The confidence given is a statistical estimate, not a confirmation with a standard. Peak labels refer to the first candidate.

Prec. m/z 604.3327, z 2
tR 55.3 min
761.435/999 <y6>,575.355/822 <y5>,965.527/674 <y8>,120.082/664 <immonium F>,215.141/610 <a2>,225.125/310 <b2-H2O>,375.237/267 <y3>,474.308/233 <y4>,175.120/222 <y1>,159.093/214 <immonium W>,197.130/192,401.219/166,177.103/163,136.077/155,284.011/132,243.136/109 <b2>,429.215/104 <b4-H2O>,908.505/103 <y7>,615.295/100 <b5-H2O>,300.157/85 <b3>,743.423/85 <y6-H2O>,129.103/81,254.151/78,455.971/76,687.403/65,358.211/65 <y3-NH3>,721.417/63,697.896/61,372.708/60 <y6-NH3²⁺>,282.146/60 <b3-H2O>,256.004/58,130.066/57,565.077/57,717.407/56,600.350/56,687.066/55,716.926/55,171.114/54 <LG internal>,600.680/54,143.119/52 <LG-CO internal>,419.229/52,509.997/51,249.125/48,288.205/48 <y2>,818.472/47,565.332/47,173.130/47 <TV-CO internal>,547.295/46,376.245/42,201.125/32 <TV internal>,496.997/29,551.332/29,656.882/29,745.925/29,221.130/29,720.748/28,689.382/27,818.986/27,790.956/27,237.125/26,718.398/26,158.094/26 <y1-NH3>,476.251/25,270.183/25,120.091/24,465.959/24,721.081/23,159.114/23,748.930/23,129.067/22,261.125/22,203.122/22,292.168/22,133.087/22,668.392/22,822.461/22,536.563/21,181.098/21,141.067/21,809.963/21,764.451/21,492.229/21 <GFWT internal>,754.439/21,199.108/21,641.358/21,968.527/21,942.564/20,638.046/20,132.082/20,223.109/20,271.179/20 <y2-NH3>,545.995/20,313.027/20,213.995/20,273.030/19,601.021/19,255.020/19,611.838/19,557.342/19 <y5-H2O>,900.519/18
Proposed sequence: ELGFWTVSLR, probability 0.99
Monoisotopic mass: 1206.6397 Da; Intensity explained: 67%; Measured neutral mass: 1206.651 Da; Order taken from the database: E1-L2

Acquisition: Organism of origin: Homo sapiens. Fragmentation technique: HCD.